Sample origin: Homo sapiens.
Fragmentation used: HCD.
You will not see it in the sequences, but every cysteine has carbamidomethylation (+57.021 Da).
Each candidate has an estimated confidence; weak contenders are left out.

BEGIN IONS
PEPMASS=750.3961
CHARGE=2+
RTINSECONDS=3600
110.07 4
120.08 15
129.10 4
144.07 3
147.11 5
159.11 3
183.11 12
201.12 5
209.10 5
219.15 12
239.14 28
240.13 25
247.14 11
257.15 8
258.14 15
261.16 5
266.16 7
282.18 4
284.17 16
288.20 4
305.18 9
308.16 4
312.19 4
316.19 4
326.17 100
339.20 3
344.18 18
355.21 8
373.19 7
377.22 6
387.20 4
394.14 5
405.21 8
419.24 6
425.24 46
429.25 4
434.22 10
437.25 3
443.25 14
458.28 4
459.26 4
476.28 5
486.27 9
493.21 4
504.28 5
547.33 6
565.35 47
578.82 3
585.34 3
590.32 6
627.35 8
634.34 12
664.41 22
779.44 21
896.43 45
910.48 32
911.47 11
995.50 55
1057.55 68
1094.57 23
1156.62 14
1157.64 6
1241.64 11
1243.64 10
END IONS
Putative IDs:
  (+42.01)-TLSVFMDVPLAHK: 90%
Chemical formula: C69H110N16O19S
Error: -5.2 ppm
Share of listed intensity explained: 64%
Backbone bonds with an ion: 11 of 12
Source protein: Putative aspartate aminotransferase, cytoplasmic 2 (GOT1L1, Q8NHS2)
Protein positions: 3-15
Order taken from the database: P9-L10
Ion assignments:
326.17  b3-H2O
1057.55  y9
565.35  y5
425.24  b4-H2O
910.48  y8
239.14  b2-H2O
664.41  y6
779.44  y7
344.18  b3
284.17  y2
120.08  imm F
443.25  b4
1156.62  y10
219.15  int(VF-CO)
183.11  int(LS-H2O)
247.14  int(VF)
1243.64  y11
257.15  b2
355.21  y3
266.16  y2-H2O
590.32  b5
419.24  int(PLAH)
147.11  y1
394.14  int(FMD)
201.12  int(LS)
209.10  int(AH)
282.18  int(PLA)
110.07  imm H
493.21  int(VFMD)
129.10  y1-H2O
316.19  a3
144.07  b1
578.82  y10^2+